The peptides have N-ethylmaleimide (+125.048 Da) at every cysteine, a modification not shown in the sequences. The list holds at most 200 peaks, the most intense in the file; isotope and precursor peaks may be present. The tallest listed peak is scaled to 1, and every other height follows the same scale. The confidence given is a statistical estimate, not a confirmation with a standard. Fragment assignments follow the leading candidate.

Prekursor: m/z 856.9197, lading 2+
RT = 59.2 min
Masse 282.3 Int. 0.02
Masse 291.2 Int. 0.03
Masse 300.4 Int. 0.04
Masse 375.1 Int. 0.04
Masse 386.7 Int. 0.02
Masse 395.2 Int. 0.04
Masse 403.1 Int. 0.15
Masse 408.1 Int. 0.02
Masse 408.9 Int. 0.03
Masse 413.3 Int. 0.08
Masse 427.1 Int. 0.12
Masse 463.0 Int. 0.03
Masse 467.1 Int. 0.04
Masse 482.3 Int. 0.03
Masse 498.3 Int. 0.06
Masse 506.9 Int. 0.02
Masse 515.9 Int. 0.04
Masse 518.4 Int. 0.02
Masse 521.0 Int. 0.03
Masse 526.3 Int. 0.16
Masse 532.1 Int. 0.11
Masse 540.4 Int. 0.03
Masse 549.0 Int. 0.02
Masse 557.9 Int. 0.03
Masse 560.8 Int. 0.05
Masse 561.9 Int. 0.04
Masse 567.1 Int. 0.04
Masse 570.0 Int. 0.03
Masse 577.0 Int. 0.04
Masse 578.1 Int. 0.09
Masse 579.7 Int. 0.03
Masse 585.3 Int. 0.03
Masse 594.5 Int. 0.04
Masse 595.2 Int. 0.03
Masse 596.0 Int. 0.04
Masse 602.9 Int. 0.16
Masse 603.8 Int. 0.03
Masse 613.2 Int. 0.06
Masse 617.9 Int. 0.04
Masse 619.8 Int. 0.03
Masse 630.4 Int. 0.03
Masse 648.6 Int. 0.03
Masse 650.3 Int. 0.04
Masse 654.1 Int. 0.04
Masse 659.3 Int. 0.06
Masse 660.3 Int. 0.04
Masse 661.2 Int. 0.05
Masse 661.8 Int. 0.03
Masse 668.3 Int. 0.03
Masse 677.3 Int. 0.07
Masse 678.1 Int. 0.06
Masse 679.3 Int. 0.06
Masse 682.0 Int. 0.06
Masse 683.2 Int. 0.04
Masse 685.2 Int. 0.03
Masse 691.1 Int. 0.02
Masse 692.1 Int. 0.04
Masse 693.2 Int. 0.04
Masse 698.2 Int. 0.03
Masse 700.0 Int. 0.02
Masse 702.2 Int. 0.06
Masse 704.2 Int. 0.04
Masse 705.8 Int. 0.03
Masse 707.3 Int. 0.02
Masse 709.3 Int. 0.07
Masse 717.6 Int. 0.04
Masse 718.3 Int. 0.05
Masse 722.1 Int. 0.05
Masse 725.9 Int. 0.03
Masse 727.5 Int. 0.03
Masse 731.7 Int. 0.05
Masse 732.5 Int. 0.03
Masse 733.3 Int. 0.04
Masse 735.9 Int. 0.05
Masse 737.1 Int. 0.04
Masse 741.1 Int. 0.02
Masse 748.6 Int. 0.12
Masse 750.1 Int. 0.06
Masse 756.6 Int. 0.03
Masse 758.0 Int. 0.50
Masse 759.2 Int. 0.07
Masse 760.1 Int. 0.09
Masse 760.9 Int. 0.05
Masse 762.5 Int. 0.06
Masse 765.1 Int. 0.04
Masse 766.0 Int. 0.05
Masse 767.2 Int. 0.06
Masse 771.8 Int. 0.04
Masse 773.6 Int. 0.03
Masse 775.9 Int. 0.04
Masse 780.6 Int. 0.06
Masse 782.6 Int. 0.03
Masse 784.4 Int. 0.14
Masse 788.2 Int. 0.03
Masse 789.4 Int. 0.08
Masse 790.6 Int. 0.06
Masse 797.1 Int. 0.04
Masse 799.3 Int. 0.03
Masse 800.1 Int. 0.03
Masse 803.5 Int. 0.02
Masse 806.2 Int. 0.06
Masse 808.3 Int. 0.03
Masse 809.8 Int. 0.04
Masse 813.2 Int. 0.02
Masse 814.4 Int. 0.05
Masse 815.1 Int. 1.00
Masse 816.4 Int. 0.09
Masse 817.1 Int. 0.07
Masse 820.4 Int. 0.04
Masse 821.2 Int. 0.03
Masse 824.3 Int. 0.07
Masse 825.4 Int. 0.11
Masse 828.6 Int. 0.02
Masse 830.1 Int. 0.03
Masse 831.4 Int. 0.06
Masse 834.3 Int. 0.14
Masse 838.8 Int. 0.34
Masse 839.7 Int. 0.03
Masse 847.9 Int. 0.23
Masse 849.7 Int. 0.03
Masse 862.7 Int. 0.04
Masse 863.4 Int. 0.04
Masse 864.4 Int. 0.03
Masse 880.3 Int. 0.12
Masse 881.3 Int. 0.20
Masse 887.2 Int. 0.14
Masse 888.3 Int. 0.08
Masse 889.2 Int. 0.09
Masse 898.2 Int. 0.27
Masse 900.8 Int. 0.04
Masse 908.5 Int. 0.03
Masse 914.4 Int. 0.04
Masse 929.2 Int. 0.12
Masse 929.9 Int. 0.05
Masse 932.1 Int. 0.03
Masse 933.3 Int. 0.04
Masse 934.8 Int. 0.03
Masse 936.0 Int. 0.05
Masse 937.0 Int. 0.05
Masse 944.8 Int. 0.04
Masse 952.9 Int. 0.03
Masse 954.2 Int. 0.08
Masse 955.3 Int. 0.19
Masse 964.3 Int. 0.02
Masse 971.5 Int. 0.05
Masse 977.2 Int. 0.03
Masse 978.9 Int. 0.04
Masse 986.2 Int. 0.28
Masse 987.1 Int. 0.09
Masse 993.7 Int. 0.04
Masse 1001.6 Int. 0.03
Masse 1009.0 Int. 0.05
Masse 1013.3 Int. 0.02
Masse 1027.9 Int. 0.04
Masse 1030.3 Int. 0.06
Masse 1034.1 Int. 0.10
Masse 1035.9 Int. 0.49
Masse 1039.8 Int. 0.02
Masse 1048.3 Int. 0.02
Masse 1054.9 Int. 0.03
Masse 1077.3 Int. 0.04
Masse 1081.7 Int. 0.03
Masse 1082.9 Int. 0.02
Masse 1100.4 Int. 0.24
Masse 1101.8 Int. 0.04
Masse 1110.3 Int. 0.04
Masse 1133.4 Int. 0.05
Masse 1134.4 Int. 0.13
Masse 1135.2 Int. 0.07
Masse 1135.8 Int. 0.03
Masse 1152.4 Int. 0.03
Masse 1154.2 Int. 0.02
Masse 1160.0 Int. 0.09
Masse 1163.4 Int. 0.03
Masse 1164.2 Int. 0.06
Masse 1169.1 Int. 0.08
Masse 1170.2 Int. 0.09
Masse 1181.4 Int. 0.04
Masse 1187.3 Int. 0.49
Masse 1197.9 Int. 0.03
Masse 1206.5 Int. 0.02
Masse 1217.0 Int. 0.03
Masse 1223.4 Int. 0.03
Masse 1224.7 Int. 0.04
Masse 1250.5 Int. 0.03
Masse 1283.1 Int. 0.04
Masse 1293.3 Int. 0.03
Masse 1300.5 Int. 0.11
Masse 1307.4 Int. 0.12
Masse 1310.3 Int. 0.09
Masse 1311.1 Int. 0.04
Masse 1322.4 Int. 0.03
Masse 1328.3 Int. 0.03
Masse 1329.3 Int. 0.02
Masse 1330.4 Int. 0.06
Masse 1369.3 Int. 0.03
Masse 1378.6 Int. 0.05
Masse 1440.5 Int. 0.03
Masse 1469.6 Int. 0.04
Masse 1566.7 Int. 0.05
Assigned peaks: b4-H2O 395.2, y2 403.1, b5 526.3, y3 532.1, b6-H2O 595.2, y4 602.9, y4 iso1 603.8, b6 613.2, b7-H2O 709.3, y13++ 758.0, b8 784.4, y6 815.1, parent-H2O++ 847.9, b9-H2O 880.3, b9-NH3 881.3, b9 898.2, y7 929.2, y8 986.2, y8 iso1 987.1, y9 1100.4, b11 1110.3, b12 1181.4, y10 1187.3, y11 1300.5, b13 1310.3
Possible sequences:
1. VVTLLSNGNPDAECR [99%]
Chemical formula: C71H117N21O26S; Monoisotopic mass: 1711.8199 Da; Explained intensity: 35%; Measured neutral mass: 1711.825 Da

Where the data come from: Proteins were subjected to digestion with trypsin. Fragment spectra were generated by CID and measured on Orbitrap Fusion Lumos. Fragment masses are of low resolution, good to about 0.5 m/z.